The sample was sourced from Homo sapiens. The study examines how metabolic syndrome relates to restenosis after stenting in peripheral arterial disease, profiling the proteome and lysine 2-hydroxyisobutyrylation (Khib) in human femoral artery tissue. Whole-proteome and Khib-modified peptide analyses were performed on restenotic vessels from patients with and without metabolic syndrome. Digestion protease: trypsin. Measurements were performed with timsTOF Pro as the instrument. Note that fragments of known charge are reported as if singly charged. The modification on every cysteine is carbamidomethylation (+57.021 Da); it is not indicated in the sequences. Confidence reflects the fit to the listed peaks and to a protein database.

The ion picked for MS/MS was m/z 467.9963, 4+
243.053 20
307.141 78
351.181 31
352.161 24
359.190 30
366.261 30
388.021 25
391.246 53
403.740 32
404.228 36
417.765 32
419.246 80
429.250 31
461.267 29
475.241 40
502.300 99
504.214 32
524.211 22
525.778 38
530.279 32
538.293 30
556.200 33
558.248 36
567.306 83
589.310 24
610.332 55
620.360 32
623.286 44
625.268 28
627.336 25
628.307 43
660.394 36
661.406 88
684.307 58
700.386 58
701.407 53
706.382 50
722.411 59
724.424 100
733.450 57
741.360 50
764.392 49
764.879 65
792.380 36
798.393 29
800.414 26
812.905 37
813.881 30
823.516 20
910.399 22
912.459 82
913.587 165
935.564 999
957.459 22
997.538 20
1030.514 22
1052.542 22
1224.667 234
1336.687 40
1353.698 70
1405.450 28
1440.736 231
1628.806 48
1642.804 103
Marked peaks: 700.386 y6 | 912.459 y8 +PD | 1224.667 y11 +GVR | 1353.698 y12 +E | 1440.736 y13 +S | 764.392 y14++ +S | 1642.804 y15 +D | 798.393 y7-NH3 | 525.778 y9-H2O++ | 1336.687 y12-NH3 | 812.905 y15-H2O++ | 684.307 b7-H2O
Top candidate: LIDSSEGVRPDGFAHIR
Reliability: 0.90
Modifications: none
Chemical formula: C81H129N25O26
Calculated monoisotopic mass: 1867.9541 Da
Error: +1.1 ppm
Cleavages seen: 7 of 16
Source protein: Collagen alpha-3(VI) chain (COL6A3, P12111)
Residues: 1440-1456
Measured neutral mass: 1867.956 Da
Peptide ends: one end was not made by the enzyme